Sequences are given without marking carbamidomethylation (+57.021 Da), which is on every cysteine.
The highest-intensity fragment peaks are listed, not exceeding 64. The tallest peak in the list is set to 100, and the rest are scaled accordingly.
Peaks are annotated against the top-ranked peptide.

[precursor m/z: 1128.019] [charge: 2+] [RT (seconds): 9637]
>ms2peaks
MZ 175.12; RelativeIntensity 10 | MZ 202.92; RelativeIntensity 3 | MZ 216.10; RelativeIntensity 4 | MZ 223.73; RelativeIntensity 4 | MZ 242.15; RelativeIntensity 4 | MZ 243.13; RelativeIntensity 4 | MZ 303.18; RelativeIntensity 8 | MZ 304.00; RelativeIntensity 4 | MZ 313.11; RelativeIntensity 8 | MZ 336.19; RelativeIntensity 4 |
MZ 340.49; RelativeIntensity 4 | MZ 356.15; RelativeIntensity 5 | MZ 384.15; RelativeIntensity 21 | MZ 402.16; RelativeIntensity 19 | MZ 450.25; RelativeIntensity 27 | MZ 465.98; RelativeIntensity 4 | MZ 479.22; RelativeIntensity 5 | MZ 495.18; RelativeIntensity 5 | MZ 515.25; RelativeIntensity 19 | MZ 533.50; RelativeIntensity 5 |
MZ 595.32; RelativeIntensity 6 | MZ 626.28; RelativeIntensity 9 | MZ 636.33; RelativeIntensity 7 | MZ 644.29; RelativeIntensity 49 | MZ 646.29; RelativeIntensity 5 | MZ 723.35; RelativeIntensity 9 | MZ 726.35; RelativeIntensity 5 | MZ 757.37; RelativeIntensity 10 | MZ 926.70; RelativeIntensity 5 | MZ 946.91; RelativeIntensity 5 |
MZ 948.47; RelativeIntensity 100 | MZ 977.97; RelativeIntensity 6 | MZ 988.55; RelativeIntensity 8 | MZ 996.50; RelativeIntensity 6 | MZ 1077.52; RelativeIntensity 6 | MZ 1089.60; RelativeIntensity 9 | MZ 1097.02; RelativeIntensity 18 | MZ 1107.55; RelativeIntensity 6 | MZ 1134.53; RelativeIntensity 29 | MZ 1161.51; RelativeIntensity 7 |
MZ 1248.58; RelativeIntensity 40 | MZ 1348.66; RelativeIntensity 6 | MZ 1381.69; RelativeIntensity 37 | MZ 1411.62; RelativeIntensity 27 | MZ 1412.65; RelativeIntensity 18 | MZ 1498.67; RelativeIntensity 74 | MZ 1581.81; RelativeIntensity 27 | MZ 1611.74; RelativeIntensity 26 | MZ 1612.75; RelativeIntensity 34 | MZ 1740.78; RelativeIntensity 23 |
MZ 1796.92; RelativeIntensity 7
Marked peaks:
175.12: y1
216.10: a3
243.13: internal LE
303.18: y2
313.11: b4-H2O
384.15: b5-H2O
402.16: b5
450.25: y3
515.25: b6
626.28: b7-H2O
636.33: y4
644.29: b7
723.35: y5
757.37: b8
948.47: y7
1077.52: y8
1134.53: y9
1161.51: b12-NH3
1248.58: y10
1411.62: y11
1498.67: y12
1611.74: y13
1612.75: y13 isotope
1740.78: y14
Possible peptides:
1. N[Deamidated]GASALEISYNGEPQSWFQR (very strong)
PTMs: deamidation on N1 | Calculated mass: 2254.0291 Da | Bonds covered: 14 of 19 | Taxon: Homo sapiens | Observed mass: 2254.023 Da | Order not fixed by the main ion series: N1-A5, P14-Q15

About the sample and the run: Species: Homo sapiens. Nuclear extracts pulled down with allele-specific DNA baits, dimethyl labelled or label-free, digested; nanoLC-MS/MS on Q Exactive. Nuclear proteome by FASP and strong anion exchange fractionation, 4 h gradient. Enzymatic digestion was performed using trypsin. Fragmentation: HCD.